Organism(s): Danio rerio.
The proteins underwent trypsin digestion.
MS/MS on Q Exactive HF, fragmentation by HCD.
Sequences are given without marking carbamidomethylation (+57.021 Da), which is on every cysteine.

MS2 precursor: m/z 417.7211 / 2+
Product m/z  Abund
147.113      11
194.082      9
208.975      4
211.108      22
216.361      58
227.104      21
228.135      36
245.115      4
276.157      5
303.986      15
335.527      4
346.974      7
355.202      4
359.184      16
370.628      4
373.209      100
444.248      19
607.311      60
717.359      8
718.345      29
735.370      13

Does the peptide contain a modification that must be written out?
No, none.

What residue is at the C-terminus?
The residue is lysine (K).

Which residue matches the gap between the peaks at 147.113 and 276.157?
The gap amounts to 129.044; the matching residue is glutamate (E) at residue mass 129.043.

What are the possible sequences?
VQYAPEK
Confidence: high, 99%
Other possibilities: none close

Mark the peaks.
147.113 y1
276.157 y2
373.209 y3
444.248 y4
607.311 y5
735.370 y6
228.135 b2
355.202 y3-H2O
717.359 y6-H2O
718.345 y6-NH3
359.184 y6-H2O++
211.108 b2-NH3
227.104 internal PE